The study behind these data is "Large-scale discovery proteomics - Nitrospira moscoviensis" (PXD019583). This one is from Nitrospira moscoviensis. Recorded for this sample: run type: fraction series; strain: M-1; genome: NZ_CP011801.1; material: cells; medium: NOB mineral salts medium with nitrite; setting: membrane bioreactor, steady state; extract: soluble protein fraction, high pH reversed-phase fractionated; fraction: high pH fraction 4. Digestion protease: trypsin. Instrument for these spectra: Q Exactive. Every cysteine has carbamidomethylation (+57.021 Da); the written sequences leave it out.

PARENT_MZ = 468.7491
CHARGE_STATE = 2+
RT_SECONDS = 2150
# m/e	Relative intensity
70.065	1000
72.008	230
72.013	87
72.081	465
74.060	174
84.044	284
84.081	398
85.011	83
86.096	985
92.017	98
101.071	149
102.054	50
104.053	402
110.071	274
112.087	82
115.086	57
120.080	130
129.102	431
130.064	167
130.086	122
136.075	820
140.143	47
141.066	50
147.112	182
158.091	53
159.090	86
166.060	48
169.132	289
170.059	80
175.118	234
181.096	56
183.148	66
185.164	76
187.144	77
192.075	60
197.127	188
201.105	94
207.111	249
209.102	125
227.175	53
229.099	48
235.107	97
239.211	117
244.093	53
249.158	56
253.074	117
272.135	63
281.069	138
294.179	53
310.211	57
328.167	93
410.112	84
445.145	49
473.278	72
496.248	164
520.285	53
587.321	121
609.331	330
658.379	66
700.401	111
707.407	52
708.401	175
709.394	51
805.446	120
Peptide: MPVIYASR (confidence 99%)
Modified residues: none | Matched intensity: 54% | Cleavages seen: 5 of 7 | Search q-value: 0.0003 | Precursor neutral mass: 935.484 Da
Fragment matches: {"P immonium": 70.065, "L/I immonium": 86.096, "Y immonium": 136.075, "V immonium": 72.081, "M immonium": 104.053, "y5": 609.331, "int(PV-CO)": 169.132, "int(YA-CO)": 207.111, "y1": 175.118, "int(PV)": 197.127, "y6": 708.401, "y4": 496.248, "y7": 805.446, "int(YA)": 235.107, "a2": 201.105, "b3": 328.167, "R-NH3 immonium": 112.087, "int(PVI)": 310.211, "y1-NH3": 158.091, "b2": 229.099}